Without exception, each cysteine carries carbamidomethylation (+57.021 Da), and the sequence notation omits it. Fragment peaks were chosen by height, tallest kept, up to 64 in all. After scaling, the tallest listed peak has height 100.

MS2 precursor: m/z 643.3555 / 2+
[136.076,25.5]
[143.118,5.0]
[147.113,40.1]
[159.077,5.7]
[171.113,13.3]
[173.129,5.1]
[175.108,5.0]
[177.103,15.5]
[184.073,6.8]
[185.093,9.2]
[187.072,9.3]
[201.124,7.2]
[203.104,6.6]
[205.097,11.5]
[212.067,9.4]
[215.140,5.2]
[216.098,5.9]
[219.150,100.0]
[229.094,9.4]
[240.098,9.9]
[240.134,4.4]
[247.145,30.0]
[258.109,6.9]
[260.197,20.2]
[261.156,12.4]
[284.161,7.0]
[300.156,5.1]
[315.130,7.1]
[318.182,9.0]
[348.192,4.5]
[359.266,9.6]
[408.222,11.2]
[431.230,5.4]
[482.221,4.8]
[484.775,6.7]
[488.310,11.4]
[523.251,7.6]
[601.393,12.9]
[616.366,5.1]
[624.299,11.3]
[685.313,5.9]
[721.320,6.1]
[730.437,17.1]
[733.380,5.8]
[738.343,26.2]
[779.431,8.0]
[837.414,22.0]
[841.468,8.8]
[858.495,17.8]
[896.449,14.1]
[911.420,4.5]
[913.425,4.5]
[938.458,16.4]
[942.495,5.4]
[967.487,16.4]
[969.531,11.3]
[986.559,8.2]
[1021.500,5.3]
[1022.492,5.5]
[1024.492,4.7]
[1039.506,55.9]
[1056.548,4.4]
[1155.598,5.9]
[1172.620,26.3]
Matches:
#1 IGEQQEIEVIK (99%)
Mods: none
Theoretical neutral mass: 1284.6925 Da
Bonds covered: 10 of 10
Precursor neutral mass: 1284.696 Da
Fragment ions:
ion	m/z
y1	147.113
y10	1172.620
y2	260.197
y7	858.495
y6	730.437
b2	171.113
y5	601.393
y4	488.310
y8-NH3	969.531
y3	359.266
y7-NH3	841.468
y8	986.559
int(GEQ)	315.130
y8-H2O^2+	484.775
b6	685.313
y10-NH3	1155.598
b3	300.156
a2	143.118
Apparently also in the isolation window: FVTTVNTDFNK (2+), giving b2 247.145, y2 261.156, b3 348.192, y3 408.222, y4 523.251, y5 624.299, y6 738.343, y7 837.414, y8 938.458, y9 1039.506

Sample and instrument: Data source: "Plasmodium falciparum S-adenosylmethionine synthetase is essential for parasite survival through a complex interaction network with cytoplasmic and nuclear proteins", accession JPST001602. Experimental condition: organism: Plasmodium falciparum; strain: NF54; extract: streptavidin pull-down of biotinylated proteins; method: nanoLC-MS/MS Orbitrap Exploris 480 DDA positive mode. The sample was digested using trypsin. Fragmentation type: HCD.